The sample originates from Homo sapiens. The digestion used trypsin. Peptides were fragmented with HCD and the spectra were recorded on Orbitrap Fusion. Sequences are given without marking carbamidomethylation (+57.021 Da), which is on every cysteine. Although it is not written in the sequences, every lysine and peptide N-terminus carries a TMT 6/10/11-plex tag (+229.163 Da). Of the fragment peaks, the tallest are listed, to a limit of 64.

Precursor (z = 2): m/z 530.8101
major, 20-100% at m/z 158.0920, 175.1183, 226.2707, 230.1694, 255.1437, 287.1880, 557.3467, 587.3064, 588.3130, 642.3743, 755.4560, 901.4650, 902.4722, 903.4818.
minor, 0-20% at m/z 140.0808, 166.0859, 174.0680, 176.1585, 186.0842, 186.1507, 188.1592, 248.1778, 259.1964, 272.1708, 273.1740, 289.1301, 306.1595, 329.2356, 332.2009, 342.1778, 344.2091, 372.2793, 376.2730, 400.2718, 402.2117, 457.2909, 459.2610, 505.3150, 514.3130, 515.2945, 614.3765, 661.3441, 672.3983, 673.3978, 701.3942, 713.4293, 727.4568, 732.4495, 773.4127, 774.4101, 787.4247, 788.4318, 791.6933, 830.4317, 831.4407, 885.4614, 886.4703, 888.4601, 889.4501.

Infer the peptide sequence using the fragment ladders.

The precursor appears at m/z 530.8101 with charge 2+; its neutral mass is 1059.606 Da.

The y series goes from the C-terminus, and its starting value is water plus a proton (19.018):
y1 175.1183: +156.1005 = R
y2 306.1595: +131.0412 = M
y ion 661.3441: +355.1846 = a gap that this step does not resolve
y ion 774.4101: +113.0660 = L/I
From the final y ion to the full peptide (MH+): 286.20 = G with the terminal +229.16

The b series is read from the N-terminus and starts from a proton (1.007):
b1 287.1880: +286.1807 = G with the terminal +229.16
b2 400.2718: +113.0838 = L/I
b3 457.2909: +57.0191 = G
b4 514.3130: +57.0221 = G
b5 642.3743: +128.0613 = Q
b6 755.4560: +113.0817 = L/I
What remains between the final b ion and the whole peptide (MH+, less water)? 287.15 = possibly M + R, or T + W (order not shown)

The match is the peptide GLGGQLMR. Its calculated mass is 1059.606 Da. The ladders do not distinguish L from I.

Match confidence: 99%
Matched peaks: 158.09 y1-NH3; 175.12 y1; 230.17 tag ion; 259.20 a1; 287.19 b1; 289.13 y2-NH3; 306.16 y2; 372.28 a2; 400.27 b2; 402.21 y3-NH3; 457.29 b3; 514.31 b4; 587.31 y5-NH3; 614.38 a5; 642.37 b5; 661.34 y6; 727.46 a6; 755.46 b6; 774.41 y7